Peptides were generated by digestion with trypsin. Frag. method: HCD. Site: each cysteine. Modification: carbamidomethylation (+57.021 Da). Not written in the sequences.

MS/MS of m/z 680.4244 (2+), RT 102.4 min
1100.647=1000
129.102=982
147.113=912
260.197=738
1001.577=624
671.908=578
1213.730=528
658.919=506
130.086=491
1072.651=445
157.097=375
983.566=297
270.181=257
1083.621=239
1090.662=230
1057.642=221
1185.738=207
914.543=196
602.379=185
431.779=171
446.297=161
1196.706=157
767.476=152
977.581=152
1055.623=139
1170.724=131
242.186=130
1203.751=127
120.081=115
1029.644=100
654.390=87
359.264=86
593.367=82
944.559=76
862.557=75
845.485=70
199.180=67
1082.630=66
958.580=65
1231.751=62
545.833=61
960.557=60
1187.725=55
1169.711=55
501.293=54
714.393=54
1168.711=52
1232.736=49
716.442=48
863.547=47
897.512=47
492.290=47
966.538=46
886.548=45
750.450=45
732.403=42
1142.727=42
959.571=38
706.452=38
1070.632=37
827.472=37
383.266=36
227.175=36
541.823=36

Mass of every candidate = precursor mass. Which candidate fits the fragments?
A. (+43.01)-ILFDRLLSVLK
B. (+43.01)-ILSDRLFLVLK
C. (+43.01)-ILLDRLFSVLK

(C)

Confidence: confident
Ions assigned:
imm. F	120.081
a1	129.102
y1-NH3	130.086
y1	147.113
b1	157.097
internal LL-CO	199.180
internal LL	227.175
a2	242.186
y2	260.197
b2	270.181
y3	359.264
b3	383.266
y7++	431.779
y4	446.297
b8-H2O++	492.290
b8++	501.293
b9-H2O++	541.823
y9++	545.833
y5	593.367
y10++	602.379
b5	654.390
precursor-NH3++	671.908
y6	706.452
b6-NH3	750.450
b6	767.476
y7	862.557
a7	886.548
b7-NH3	897.512
b7	914.543
y8-H2O	959.571
y8-NH3	960.557
y8	977.581
b8-H2O	983.566
b8	1001.577
y9-H2O	1072.651
b9-H2O	1082.630
b9-NH3	1083.621
y9	1090.662
b9	1100.647
y10-H2O	1185.738
b10-NH3	1196.706
y10	1203.751
b10	1213.730